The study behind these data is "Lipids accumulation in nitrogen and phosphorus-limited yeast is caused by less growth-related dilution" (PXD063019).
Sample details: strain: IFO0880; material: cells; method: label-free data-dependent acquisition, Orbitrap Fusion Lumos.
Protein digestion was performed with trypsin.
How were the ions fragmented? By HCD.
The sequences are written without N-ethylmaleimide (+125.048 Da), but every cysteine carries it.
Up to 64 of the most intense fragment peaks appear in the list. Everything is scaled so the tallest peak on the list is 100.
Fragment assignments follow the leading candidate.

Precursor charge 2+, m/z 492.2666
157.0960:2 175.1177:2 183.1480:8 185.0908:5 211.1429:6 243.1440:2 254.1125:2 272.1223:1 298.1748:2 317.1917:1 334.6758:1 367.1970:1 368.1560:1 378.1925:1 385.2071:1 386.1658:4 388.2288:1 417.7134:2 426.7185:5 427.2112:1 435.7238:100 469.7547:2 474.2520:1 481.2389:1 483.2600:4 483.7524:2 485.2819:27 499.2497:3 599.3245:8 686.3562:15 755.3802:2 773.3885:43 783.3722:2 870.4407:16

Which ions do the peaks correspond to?
435.72 is y9^2, 773.39 is y8, 485.28 is y5, 870.44 is y9, 686.36 is y7, 183.15 is a2, 599.32 is y6, 211.14 is b2, 185.09 is internal-PS, 426.72 is y9-H2O^2, 483.26 is prec-H2O^2, 386.17 is internal-PSSN, 499.25 is b5, 157.10 is internal-PS-CO, 298.17 is b3, 175.12 is y1, 483.75 is prec-NH3^2, 243.14 is y5^2, 755.38 is y8-H2O, 254.11 is internal-PSS-H2O, 427.21 is y9-NH3^2, 317.19 is y3, 481.24 is b5-H2O, 378.19 is y8-H2O^2, 388.23 is y4, 334.68 is y7-H2O^2, 272.12 is internal-PSS, 385.21 is b4, 367.20 is b4-H2O

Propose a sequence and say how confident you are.
LPSSNPAAAR
Probability correct: 99%

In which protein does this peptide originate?
FGENESH: predicted gene_8.231 protein (FGENESH: predicted gene_8.231, A0A0K3CJ44, Rhodotorula toruloides), residues 942 to 951 (other genes whose proteins hold it: 1).